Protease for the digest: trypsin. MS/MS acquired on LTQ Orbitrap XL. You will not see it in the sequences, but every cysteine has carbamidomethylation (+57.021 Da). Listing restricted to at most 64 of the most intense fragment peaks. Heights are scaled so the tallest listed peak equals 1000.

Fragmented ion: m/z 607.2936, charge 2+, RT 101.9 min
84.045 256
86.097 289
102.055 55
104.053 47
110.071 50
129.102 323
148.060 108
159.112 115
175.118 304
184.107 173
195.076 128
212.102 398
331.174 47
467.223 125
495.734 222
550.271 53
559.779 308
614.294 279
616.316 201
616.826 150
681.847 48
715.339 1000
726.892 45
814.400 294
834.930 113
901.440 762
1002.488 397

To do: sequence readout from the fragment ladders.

With m/z 607.2936 and charge 2+, the precursor has a neutral mass of 1212.573 Da.

y ions, from the C-terminus, starting at water plus a proton (19.018):
y1 175.118: +156.100 = R
y3 467.223: +292.105 = possibly E + Y (order not shown)
y4 614.294: +147.071 = F
y5 715.339: +101.045 = T
y6 814.400: +99.061 = V
y7 901.440: +87.040 = S
y8 1002.488: +101.048 = T
From the end of the y ladder to the whole peptide (MH+): 211.09 = possibly N + P (order not shown)

Reading, N- to C-terminus: [gap 211.09]TSVTF[gap 292.105]R (unresolved stretches are given as masses).

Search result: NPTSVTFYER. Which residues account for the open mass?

211.09 = NP (calculated 211.096)
292.105 = YE (calculated 292.106)
The whole peptide comes to 1212.578 Da, against 1212.573 measured.

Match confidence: very high
Explained peaks:
- 715.339: y5
- 901.440: y7
- 212.102: b2
- 1002.488: y8
- 175.118: y1
- 814.400: y6
- 614.294: y4
- 84.045: imm E-H2O
- 184.107: a2
- 195.076: b2-NH3
- 467.223: y3
- 102.055: imm E
- 550.271: y9++